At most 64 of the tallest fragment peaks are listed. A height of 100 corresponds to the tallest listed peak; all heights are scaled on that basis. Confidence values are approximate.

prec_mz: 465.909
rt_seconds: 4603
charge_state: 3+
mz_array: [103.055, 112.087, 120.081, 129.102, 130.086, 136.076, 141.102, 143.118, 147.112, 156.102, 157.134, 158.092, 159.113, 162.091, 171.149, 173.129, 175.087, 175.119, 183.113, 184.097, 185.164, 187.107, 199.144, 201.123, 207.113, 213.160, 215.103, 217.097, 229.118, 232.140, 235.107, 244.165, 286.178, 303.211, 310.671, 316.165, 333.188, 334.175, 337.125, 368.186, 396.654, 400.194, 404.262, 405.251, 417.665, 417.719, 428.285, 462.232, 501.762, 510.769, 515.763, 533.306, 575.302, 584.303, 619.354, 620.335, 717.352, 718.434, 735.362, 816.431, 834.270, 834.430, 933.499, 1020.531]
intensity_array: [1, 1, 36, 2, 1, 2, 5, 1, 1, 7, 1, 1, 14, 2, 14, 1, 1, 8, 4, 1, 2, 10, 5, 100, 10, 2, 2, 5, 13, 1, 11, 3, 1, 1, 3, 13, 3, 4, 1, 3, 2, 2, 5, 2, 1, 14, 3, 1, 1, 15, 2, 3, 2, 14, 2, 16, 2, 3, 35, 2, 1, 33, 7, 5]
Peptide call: DIFSVVDSETKR
Estimated confidence: 99%
Also possible: nothing close
Modified residues: none | Theoretical neutral mass: 1394.7042 Da | Bond coverage: 10 of 11 | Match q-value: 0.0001 | Organism: Marchantia polymorpha
Assigned peaks: 175.119 -> y1, 303.211 -> y2, 404.262 -> y3, 533.306 -> y4, 620.335 -> y5, 310.671 -> y5²⁺, 735.362 -> y6, 368.186 -> y6²⁺, 834.430 -> y7, 417.719 -> y7²⁺, 933.499 -> y8, 1020.531 -> y9, 510.769 -> y9²⁺, 584.303 -> y10²⁺, 229.118 -> b2, 158.092 -> y1-NH3, 717.352 -> y6-H2O, 501.762 -> y9-H2O²⁺, 575.302 -> y10-H2O²⁺, 201.123 -> a2, 159.113 -> int SV-CO, 171.149 -> int VV-CO, 187.107 -> int SV, 199.144 -> int VV, 207.113 -> int FS-CO, 215.103 -> int VD, 217.097 -> int FS-H2O, 235.107 -> int FS, 286.178 -> int SVV, 316.165 -> int FSV-H2O, 334.175 -> int FSV, 112.087 -> imm(R-NH3), 120.081 -> imm(F)

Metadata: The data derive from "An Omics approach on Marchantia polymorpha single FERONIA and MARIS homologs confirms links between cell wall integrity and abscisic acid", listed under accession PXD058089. Organism: Marchantia polymorpha. Sample details: run type: fraction series; material: thallus with rhizoids; pooled conditions: Tak-1, Tak-2, Mpfer-1, Mpmri-1; extract: strong cation exchange fractionation; fraction: SCX fraction 7. Proteins were proteolysed with trypsin. Tandem mass spectra were obtained on Q Exactive Plus by means of HCD fragmentation.